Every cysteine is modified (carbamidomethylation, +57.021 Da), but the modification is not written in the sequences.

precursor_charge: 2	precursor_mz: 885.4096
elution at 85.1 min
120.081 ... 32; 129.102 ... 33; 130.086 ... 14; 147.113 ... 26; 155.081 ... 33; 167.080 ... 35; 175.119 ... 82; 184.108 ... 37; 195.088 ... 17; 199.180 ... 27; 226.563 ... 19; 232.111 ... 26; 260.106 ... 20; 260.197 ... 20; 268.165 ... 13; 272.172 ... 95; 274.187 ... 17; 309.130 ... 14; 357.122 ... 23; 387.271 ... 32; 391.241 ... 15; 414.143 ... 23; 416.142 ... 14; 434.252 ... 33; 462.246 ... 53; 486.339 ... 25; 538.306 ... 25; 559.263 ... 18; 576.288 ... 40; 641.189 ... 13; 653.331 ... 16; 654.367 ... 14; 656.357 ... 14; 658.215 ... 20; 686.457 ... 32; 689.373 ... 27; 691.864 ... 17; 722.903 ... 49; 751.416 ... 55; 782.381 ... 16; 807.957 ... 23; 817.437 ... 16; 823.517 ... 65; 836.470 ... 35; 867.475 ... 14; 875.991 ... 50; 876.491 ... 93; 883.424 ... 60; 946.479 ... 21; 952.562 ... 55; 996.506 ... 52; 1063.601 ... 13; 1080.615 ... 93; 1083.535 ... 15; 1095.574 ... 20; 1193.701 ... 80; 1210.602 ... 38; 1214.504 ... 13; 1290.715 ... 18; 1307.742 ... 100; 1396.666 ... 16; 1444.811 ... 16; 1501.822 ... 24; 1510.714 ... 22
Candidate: QMNGEDVITEDFMLK 0.99
Modified residues: none
Chemical formula: C75H120N18O27S2
Calculated monoisotopic mass: 1768.8012 Da
Mass error: +2.0 ppm
Matched intensity: 26%
Cleavages seen: 12 of 14
Protein match: histidine kinase (Ferpe_1328, H9UD12)
Residues: 70-84
Measured neutral mass: 1768.805 Da
Residues whose order the peaks leave open: Q1-M2, G4-E5
Annotation: [(883.42, "y7"), (996.51, "y8"), (1210.60, "y10"), (129.10, "y1-H2O"), (120.08, "F immonium"), (232.11, "a2"), (147.11, "y1"), (538.31, "y4"), (414.14, "b4-NH3"), (357.12, "b3-NH3"), (1510.71, "y13"), (1095.57, "y9"), (260.11, "b2"), (260.20, "y2"), (658.22, "b6-NH3"), (782.38, "y6"), (653.33, "y5"), (1396.67, "y12"), (391.24, "y3"), (416.14, "internal-NGED"), (130.09, "y1-NH3"), (1214.50, "b11-H2O")]

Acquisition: The analysed material came from Fervidobacterium pennivorans DSM 9078. Experimental condition: strain: DSM 9078; genome: CP003260. The protease here was trypsin. The peptides were measured on Orbitrap Exploris 480.